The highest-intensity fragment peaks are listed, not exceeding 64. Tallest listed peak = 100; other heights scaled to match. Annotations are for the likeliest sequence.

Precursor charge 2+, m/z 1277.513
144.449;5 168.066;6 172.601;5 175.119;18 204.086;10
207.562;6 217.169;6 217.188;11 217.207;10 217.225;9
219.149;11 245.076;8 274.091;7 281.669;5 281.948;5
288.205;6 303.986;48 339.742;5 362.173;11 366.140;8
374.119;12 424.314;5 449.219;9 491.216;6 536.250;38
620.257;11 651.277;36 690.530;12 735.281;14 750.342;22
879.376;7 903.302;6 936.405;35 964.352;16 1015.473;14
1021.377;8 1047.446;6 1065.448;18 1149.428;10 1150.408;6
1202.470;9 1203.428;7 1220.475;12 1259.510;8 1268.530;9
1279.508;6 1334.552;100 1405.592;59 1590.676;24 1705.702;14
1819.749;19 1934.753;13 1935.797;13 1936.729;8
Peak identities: none
Best match: unknown
Precursor neutral mass: 2553.011 Da

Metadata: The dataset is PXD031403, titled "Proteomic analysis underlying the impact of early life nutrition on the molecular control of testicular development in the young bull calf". Sample origin: Bos taurus. Experimental condition: material: testes parenchyma. Digest: trypsin. Instrument used: Q Exactive. Fragmentation used: HCD.